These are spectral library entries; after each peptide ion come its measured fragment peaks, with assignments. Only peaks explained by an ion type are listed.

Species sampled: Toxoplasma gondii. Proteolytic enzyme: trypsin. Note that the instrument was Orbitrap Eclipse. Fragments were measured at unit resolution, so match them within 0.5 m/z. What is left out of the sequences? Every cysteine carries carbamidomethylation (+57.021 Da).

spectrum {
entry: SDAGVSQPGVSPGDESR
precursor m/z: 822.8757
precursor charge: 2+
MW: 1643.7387
Ion m/z,Intensity,label
175.1,25.15,a2 or y1
246.1,39.77,a3
331.2,23.34,b4
391.1,13.87,y3
412.2,8.65,b5-H2O
430.3,12.59,b5
563.3,8.31,y5
627.4,9.30,b7-H2O
660.4,19.10,y6
661.3,10.62,y6 isotope
722.1,46.53,y15²⁺
747.3,29.10,y7
748.2,10.96,y7 isotope
1000.6,100.00,y10
1001.6,54.59,y10 isotope
1215.7,24.16,y12
}
Estimated probability: 99%

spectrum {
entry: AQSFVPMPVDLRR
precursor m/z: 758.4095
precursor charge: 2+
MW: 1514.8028
Ion m/z,Intensity,label
175.2,38.72,y1
183.1,9.93,b2-NH3
200.1,38.50,b2
269.1,23.60,b3-H2O
287.2,34.38,b3
406.2,13.15,a4
416.2,48.58,b4-H2O
434.2,26.00,b4
444.3,50.93,y3
445.2,15.15,y3 isotope
492.4,82.62,y8²⁺
505.3,16.44,a5
533.4,18.26,b5
541.9,31.67,y9²⁺
615.6,14.78,y10²⁺
723.1,13.05,y12²⁺
737.5,12.27,y6-H2O
738.5,22.29,y6-NH3
749.7,24.07,p-H2O²⁺
755.6,16.10,y6
983.7,100.00,y8
984.6,41.94,y8 isotope
1316.9,8.65,y11
}
Estimated probability: 99%